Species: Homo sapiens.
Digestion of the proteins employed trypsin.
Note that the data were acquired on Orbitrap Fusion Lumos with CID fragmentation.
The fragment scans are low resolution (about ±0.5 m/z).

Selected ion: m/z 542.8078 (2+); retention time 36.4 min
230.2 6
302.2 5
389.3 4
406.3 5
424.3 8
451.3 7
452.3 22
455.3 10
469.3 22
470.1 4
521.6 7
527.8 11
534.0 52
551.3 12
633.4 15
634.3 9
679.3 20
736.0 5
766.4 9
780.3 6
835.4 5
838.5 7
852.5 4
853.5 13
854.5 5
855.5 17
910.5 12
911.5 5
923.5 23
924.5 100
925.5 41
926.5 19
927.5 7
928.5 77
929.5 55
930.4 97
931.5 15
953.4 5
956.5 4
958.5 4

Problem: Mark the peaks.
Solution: y4 (406.3), y6 (633.4), b1 (452.3), b2 (551.3), b3 (679.3), b4 (766.4), b5 (853.5), b6 (910.5), y3-NH3 (302.2), y4-NH3 (389.3), b5-H2O (835.4), a1 (424.3), parent-H2O++ (534.0), b5 M+1 (854.5), b6 M+1 (911.5)

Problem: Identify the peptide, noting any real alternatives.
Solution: (tmtpro)-FVQSSGR, almost certain, 99%

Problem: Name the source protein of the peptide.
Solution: Centrosomal protein of 170 kDa (CEP170, Q5SW79), residues 1008 to 1014.

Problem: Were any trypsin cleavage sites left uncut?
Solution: No site was missed.